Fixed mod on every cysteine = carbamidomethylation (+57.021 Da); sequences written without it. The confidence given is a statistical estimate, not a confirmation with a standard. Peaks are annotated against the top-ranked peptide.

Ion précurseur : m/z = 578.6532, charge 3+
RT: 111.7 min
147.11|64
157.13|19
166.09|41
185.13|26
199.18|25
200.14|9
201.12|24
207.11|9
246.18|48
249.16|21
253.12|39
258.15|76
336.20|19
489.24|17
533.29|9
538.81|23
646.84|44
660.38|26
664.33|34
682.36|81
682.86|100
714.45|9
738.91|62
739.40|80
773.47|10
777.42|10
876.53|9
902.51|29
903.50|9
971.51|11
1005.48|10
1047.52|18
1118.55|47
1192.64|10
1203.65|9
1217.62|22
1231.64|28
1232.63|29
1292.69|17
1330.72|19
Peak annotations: 147.11: y1; 246.18: y2; 876.53: y7; 538.81: y9^2; 1292.69: y11; 646.84: y11^2; 682.36: y12^2; 738.91: y13^2; 258.15: b3; 682.86: y12^2 M+1; 739.40: y13^2 M+1
Top candidate: SGILATDAEVRDFIVK
ID confidence: 0.90
Modified residues: none
Elemental formula: C77H128N20O25
Calculated mass: 1732.9359 Da
Error: +1.0 ppm
Matched intensity: 51%
Cleavages seen: 7 of 15
From protein: Uncharacterized protein (Bd2456, Q6MKE2)
Organism: Bdellovibrio bacteriovorus
Neutral mass: 1732.938 Da
Residues the ladder does not order: S1-I3, T6-D7, A8-E9, V10-I14

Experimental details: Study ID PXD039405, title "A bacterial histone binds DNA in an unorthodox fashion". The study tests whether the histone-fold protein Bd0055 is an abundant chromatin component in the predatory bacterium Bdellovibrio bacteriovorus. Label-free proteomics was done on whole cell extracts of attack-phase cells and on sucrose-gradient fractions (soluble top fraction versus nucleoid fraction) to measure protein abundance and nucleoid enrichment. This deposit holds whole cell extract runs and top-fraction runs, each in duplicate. Sample details: organism: Bdellovibrio bacteriovorus; material: cells; extract: whole cell extract; method: Q Exactive, HCD, 120 min gradient. Peptides were generated by digestion with trypsin. The peptide ions were fragmented by HCD.